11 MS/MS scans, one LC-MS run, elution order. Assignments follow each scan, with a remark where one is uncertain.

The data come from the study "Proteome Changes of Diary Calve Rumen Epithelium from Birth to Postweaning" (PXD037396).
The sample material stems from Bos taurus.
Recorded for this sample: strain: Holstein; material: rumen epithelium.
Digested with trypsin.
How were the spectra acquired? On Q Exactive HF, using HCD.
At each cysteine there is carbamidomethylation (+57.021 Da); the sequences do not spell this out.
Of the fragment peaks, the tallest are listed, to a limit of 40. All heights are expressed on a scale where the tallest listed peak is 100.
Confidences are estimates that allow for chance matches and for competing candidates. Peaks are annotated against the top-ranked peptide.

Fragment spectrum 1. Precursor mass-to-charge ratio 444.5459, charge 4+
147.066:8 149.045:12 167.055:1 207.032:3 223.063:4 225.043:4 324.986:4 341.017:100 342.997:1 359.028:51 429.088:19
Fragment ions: no assignments
Peptide: none found

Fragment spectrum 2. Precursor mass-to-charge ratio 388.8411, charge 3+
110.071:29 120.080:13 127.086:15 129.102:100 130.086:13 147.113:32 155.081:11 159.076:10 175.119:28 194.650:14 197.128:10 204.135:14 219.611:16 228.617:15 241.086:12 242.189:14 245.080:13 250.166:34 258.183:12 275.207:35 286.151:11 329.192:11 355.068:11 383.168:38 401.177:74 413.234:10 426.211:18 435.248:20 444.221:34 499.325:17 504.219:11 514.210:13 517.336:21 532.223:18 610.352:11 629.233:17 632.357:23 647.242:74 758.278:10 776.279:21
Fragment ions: no assignments
Peptide: unassigned

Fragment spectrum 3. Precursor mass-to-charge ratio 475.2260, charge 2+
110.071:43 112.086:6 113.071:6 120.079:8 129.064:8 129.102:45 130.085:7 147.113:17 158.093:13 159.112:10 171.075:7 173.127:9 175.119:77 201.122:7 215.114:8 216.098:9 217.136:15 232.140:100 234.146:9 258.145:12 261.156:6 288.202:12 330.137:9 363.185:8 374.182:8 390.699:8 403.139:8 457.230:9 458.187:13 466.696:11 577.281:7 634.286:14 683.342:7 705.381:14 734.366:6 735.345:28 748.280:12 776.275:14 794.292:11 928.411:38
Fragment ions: no assignments
Peptide: unidentified

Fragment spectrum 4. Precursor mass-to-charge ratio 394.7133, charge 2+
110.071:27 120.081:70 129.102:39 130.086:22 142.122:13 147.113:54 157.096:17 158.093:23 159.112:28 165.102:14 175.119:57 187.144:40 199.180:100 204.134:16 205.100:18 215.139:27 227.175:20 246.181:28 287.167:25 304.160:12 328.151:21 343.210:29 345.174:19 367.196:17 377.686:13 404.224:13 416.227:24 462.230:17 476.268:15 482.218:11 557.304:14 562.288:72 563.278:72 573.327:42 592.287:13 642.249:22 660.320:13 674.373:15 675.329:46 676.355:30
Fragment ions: y1 +K at 147.113, y2 +V at 246.181, y6 at 674.373, y1-H2O at 129.102, y1-NH3 at 130.086, a2 at 158.093
Peptide: NADELVK
Estimated confidence: 0.35
Other candidates: LELNSGR - 0.20
More than one sequence is compatible with the scan.

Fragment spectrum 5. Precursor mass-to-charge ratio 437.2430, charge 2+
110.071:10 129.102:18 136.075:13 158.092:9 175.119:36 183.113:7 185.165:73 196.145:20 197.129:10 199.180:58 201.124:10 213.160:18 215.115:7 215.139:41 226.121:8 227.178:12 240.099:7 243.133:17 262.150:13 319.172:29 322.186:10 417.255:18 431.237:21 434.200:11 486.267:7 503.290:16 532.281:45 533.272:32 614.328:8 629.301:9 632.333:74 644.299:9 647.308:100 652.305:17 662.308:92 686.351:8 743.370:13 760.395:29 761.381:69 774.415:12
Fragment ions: no assignments
Peptide: no peptide assigned

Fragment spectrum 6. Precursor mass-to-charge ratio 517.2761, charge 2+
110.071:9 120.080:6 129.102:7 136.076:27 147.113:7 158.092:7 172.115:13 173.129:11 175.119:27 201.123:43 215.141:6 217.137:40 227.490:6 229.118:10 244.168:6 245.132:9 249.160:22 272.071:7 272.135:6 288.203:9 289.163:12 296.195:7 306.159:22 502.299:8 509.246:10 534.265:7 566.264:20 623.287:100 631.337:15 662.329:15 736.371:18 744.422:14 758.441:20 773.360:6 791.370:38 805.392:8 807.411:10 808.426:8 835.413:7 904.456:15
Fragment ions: no assignments
Peptide: no peptide assigned

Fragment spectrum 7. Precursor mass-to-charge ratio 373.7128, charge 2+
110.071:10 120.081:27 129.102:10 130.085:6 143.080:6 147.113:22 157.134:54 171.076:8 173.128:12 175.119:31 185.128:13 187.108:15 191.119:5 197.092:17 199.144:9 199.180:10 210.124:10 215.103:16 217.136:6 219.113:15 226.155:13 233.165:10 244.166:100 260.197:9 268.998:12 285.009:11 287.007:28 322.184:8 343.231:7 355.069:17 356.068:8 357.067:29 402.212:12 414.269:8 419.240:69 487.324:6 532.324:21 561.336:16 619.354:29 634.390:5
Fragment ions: no assignments
Peptide: not identified

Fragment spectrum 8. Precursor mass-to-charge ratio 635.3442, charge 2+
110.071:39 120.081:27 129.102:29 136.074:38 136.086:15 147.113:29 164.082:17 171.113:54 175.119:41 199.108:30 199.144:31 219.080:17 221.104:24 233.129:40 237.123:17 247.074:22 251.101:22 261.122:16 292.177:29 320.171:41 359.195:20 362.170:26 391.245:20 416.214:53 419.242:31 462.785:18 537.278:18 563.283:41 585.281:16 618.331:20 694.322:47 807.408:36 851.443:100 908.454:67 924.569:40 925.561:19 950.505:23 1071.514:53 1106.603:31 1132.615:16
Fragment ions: no assignments
Peptide: no confident match
Seems to contain ions of: TPYTIMFGPDK, charge 2, m/z 635.31; its peaks: y1 at 147.113, b2 at 199.108, y3 at 359.195, b3 at 362.170, y4 at 416.214, y5 at 563.283, y6 at 694.322, y7 at 807.408, y8 at 908.454, y9 at 1071.514

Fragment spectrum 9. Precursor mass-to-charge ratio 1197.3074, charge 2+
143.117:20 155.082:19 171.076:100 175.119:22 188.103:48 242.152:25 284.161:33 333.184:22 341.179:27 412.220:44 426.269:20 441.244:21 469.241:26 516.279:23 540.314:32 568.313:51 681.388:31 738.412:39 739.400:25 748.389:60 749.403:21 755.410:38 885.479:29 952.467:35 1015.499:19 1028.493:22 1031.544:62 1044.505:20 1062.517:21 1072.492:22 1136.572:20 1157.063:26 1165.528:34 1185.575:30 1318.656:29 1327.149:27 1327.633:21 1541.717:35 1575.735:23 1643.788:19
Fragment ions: no assignments
Peptide: unassigned

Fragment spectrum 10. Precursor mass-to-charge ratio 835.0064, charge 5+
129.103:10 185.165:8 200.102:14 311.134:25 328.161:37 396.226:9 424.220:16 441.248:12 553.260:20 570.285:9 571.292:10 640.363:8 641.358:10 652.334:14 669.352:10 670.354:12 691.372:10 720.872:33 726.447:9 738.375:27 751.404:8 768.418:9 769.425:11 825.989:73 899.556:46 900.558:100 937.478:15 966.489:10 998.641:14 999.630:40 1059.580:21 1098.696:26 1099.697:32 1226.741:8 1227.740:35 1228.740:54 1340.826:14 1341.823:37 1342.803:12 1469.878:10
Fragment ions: no assignments
Peptide: unidentified
Seems to contain ions of: QAQIEVVPSASALIIK, charge 2, m/z 833.99; its peaks: b2 at 200.102, b3 at 328.161, b4 at 441.248, b5 at 570.285, b6 at 669.352, y9 at 899.556, y12 at 1226.741

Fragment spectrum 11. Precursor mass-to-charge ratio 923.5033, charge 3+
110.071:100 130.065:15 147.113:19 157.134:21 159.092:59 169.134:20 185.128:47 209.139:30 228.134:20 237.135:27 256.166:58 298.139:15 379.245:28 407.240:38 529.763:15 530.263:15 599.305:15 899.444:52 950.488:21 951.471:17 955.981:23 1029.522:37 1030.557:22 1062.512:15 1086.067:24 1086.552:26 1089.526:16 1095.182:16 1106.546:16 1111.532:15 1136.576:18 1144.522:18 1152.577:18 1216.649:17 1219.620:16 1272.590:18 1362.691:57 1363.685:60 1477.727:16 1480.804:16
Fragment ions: no assignments
Peptide: unidentified